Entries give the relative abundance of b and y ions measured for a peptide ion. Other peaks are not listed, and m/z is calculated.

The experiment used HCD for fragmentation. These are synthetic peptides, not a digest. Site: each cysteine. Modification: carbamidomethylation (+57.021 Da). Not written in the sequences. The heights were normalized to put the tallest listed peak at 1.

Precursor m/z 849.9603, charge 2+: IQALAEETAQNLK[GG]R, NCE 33
(175.119,0.16) [y1+]
(242.150,0.65) [b2+]
(313.187,0.87) [b3+]
(417.257,0.10) [y2+]
(426.271,0.06) [b4+]
(497.308,0.04) [b5+]
(530.341,0.06) [y3+]
(626.351,0.02) [b6+]
(644.384,0.17) [y4+]
(772.442,0.19) [y5+]
(843.480,0.32) [y6+]
(944.527,0.47) [y7+]
(1055.537,0.06) [b10+]
(1073.570,0.50) [y8+]
(1202.612,0.71) [y9+]
(1273.650,1.00) [y10+]
(1386.734,0.35) [y11+]
(1457.771,0.58) [y12+]

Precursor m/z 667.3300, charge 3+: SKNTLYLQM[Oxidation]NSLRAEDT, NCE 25
(120.066,0.54) [y1+]
(216.134,0.31) [b2+]
(235.092,0.68) [y2+]
(330.177,0.13) [b3+]
(354.190,0.07) [b6++]
(410.732,0.14) [b7++]
(431.225,0.20) [b4+]
(474.761,0.11) [b8++]
(526.737,0.30) [y9++]
(544.309,0.77) [b5+]
(548.279,0.24) [b9++]
(590.767,0.48) [y10++]
(591.273,0.73) [y5+]
(647.309,0.46) [y11++]
(648.816,0.20) [b11++]
(704.357,0.58) [y6+]
(705.358,0.18) [b12++]
(707.372,1.00) [b6+]
(728.840,0.38) [y12++]
(783.409,0.28) [b13++]
(791.389,0.50) [y7+]
(818.927,0.20) [b14++]
(820.456,0.54) [b7+]
(883.449,0.59) [b15++]
(905.432,0.91) [y8+]
(940.962,0.70) [b16++]
(948.515,0.25) [b8+]
(1052.468,0.66) [y9+]
(1095.550,0.13) [b9+]
(1180.526,0.18) [y10+]

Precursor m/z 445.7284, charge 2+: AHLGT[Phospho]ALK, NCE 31
(147.113,0.71) [y1+]
(209.103,1.00) [b2+]
(260.197,0.23) [y2+]
(285.138,0.05) [y5++]
(322.187,0.19) [b3+]
(331.234,0.07) [y3+]
(410.210,0.07) [y7++]
(682.354,0.11) [y6+]

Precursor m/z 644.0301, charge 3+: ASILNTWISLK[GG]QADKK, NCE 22
(159.076,0.10) [b2+]
(272.160,0.09) [b3+]
(275.208,0.03) [y2+]
(385.245,0.08) [b4+]
(516.296,0.02) [y8++]
(572.838,0.02) [y9++]
(665.878,0.08) [y10++]
(716.401,0.13) [y11++]
(773.423,0.74) [y12++]
(828.441,0.01) [b14++]
(829.965,1.00) [y13++]
(831.468,0.06) [y6+]
(886.507,0.41) [y14++]
(930.023,0.12) [y15++]
(1031.584,0.01) [y8+]

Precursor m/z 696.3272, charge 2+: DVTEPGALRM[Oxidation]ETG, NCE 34
(177.087,0.06) [y2+]
(215.103,0.55) [b2+]
(316.150,0.32) [b3+]
(445.193,0.04) [b4+]
(474.234,0.73) [y9++]
(609.266,0.08) [y5+]
(722.350,0.09) [y6+]
(793.387,0.05) [y7+]
(850.409,0.18) [y8+]
(947.461,1.00) [y9+]
(1076.504,0.06) [y10+]
(1177.552,0.08) [y11+]

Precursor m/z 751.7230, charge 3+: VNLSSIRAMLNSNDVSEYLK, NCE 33
(147.113,0.21) [y1+]
(214.119,1.00) [b2+]
(260.197,0.23) [y2+]
(327.203,0.13) [b3+]
(414.235,0.02) [b4+]
(423.260,0.21) [y3+]
(552.303,0.09) [y4+]
(639.335,0.33) [y5+]
(738.403,0.24) [y6+]
(820.409,0.03) [y14++]
(841.489,0.06) [b8+]
(853.430,0.14) [y7+]
(876.951,0.06) [y15++]
(920.467,0.30) [y16++]
(963.983,0.61) [y17++]
(967.473,0.14) [y8+]
(972.530,0.10) [b9+]
(1020.525,0.46) [y18++]
(1054.505,0.15) [y9+]
(1077.547,0.24) [y19++]
(1085.614,0.08) [b10+]
(1168.548,0.11) [y10+]
(1199.656,0.02) [b11+]
(1281.632,0.03) [y11+]

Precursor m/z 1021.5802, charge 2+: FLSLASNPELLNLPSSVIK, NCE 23
(147.113,0.09) [y1+]
(260.197,0.19) [y2+]
(261.160,0.03) [b2+]
(348.192,0.06) [b3+]
(359.265,0.04) [y3+]
(446.297,0.03) [y4+]
(461.276,0.05) [b4+]
(532.313,0.20) [b5+]
(533.329,0.05) [y5+]
(619.345,0.11) [b6+]
(630.382,1.00) [y6+]
(655.390,0.03) [y12++]
(712.411,0.02) [y13++]
(733.388,0.33) [b7+]
(743.466,0.18) [y7+]
(791.446,0.02) [y15++]
(847.988,0.07) [y16++]
(857.509,0.34) [y8+]
(891.504,0.18) [y17++]
(959.483,0.05) [b9+]
(970.593,0.23) [y9+]
(1072.567,0.09) [b10+]
(1083.677,0.11) [y10+]
(1185.651,0.12) [b11+]
(1212.720,0.03) [y11+]
(1299.694,0.08) [b12+]
(1309.773,0.99) [y12+]
(1412.778,0.21) [b13+]
(1423.816,0.15) [y13+]
(1510.848,0.20) [y14+]
(1581.885,0.07) [y15+]

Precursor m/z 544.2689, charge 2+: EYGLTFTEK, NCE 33
(147.113,0.21) [y1+]
(276.155,0.18) [y2+]
(293.113,0.04) [b2+]
(350.135,0.03) [b3+]
(377.203,0.47) [y3+]
(479.748,0.01) [y8++]
(524.271,0.37) [y4+]
(625.319,1.00) [y5+]
(738.403,0.12) [y6+]
(795.425,0.72) [y7+]
(958.488,0.05) [y8+]

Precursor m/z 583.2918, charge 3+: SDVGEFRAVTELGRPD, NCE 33
(134.045,0.03) [y1+]
(203.066,0.08) [b2+]
(231.098,0.08) [y2+]
(444.220,0.11) [y4+]
(557.304,0.11) [y5+]
(630.838,0.19) [y11++]
(686.347,0.07) [y6+]
(695.360,0.08) [y12++]
(723.870,1.00) [y13++]
(773.405,0.22) [y14++]
(787.394,0.10) [y7+]
(862.405,0.02) [b8+]
(957.500,0.02) [y9+]
(961.474,0.02) [b9+]
(1191.564,0.02) [b11+]

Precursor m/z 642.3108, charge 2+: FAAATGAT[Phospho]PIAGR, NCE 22
(175.119,0.05) [y1+]
(219.113,0.34) [b2+]
(232.140,0.15) [y2+]
(290.150,0.63) [b3+]
(303.178,0.14) [y3+]
(361.187,0.41) [b4+]
(462.235,0.47) [b5+]
(497.740,0.22) [y10++]
(513.314,0.56) [y5+]
(533.258,0.52) [y11++]
(568.777,0.07) [y12++]
(590.293,0.17) [b7+]
(694.328,0.26) [y6+]
(765.365,0.22) [y7+]
(822.387,0.87) [y8+]
(923.435,1.00) [y9+]
(994.472,0.40) [y10+]
(1052.481,0.06) [b11+]
(1065.509,0.18) [y11+]

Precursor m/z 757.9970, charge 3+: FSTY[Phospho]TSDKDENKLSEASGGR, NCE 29
(235.108,0.09) [b2+]
(376.194,0.07) [y4+]
(447.231,0.28) [y5+]
(452.746,0.05) [y9++]
(509.767,0.20) [y10++]
(574.289,0.05) [y11++]
(576.274,0.21) [y6+]
(631.802,0.08) [y12++]
(663.306,1.00) [y7+]
(695.850,0.36) [y13++]
(748.801,0.41) [b12++]
(753.363,0.17) [y14++]
(776.390,0.68) [y8+]
(796.879,0.33) [y15++]
(805.343,0.42) [b13++]
(847.403,0.48) [y16++]
(848.859,0.06) [b14++]
(882.292,0.06) [b7+]
(968.918,0.32) [y17++]
(1019.442,0.57) [y18++]
(1062.958,0.31) [y19++]
(1368.499,0.05) [b11+]

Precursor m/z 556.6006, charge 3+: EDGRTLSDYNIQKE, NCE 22
(148.060,1.00) [y1+]
(245.077,0.09) [b2+]
(259.153,0.09) [y4++]
(276.155,0.40) [y2+]
(316.174,0.04) [y5++]
(397.706,0.16) [y6++]
(404.214,0.51) [y3+]
(455.219,0.07) [y7++]
(498.735,0.07) [y8++]
(517.298,0.47) [y4+]
(576.252,0.18) [b10++]
(631.341,0.98) [y5+]
(632.794,0.07) [b11++]
(712.362,0.20) [y12++]
(794.404,0.16) [y6+]
(874.390,0.16) [b8+]
(909.431,0.18) [y7+]
(996.463,0.13) [y8+]
(1151.496,0.07) [b10+]